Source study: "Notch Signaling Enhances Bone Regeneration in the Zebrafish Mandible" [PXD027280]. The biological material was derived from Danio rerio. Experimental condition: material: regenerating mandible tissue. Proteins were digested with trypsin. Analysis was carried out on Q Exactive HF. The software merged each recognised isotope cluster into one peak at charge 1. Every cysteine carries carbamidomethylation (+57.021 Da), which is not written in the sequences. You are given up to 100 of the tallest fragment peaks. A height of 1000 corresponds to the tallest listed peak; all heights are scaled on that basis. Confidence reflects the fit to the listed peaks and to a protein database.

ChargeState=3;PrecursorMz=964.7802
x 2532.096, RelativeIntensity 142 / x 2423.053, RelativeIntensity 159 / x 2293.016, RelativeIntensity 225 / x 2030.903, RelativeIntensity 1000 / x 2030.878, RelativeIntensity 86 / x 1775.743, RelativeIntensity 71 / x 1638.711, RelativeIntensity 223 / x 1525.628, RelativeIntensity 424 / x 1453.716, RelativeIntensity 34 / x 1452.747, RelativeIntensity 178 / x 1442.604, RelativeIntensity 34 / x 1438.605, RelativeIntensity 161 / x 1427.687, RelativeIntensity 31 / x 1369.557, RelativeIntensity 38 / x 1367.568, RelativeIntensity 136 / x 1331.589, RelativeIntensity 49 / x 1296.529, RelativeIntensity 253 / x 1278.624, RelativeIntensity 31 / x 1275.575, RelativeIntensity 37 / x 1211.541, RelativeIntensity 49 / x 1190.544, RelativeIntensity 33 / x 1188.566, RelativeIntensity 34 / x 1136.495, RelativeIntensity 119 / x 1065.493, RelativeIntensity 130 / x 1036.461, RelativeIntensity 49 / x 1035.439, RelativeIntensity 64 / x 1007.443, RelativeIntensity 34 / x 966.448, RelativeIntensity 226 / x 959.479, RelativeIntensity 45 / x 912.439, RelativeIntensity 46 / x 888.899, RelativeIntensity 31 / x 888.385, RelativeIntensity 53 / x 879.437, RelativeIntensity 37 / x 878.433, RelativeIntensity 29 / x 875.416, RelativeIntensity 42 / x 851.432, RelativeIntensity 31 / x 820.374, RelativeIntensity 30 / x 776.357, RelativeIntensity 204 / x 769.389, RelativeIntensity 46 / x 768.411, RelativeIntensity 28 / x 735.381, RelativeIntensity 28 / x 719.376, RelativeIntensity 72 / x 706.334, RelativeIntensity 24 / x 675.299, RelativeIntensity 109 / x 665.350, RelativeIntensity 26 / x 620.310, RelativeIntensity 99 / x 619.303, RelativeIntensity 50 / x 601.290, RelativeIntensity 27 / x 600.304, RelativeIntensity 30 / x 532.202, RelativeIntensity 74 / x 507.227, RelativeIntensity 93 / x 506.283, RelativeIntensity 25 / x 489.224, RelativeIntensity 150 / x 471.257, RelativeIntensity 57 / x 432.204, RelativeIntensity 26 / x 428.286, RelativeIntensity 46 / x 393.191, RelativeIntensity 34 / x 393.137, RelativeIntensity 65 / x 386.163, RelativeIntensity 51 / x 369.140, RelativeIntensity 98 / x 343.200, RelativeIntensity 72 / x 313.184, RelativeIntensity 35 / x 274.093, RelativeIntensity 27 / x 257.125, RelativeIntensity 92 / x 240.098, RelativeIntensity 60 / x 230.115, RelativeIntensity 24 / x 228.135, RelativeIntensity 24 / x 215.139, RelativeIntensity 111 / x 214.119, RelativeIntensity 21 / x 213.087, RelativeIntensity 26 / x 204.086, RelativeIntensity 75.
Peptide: TLQQEYVPSAHLSAACTCVTWGPCR, firm
PTMs: only the fixed ones; Molecular formula: C123H190N36O39S3; Share of listed intensity explained: 65%; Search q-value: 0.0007; Protein: KIAA0007-like protein (wdr43, Q8JHG6); Location: 40-64; Species: Danio rerio; Stretches of unproven order: T1-L2, S9-A10, P23-R25
Marked peaks: 432.20 y3 +PCR | 489.22 y4 +G | 675.30 y5 +W | 776.36 y6 +T | 875.42 y7 +V | 1035.44 y8 +C | 1136.50 y9 +T | 1296.53 y10 +C | 1367.57 y11 +A | 1438.61 y12 +A | 1525.63 y13 +S | 1638.71 y14 +L | 1775.74 y15 +H | 888.39 y15²⁺ | 2030.90 y18 +PSA | 1065.49 y19²⁺ +V | 2293.02 y20 +Y | 1211.54 y21²⁺ +E | 1275.58 y22²⁺ +Q | 215.14 b2 +TL | 343.20 b3 +Q | 471.26 b4 +Q | 600.30 b5 +E | 959.48 b8 +YVP | 1007.44 y18-NH3²⁺ | 2532.10 y22-H2O | 619.30 b11-NH3²⁺ | 230.12 SAA internal | 257.13 QQ internal | 393.19 PSAH internal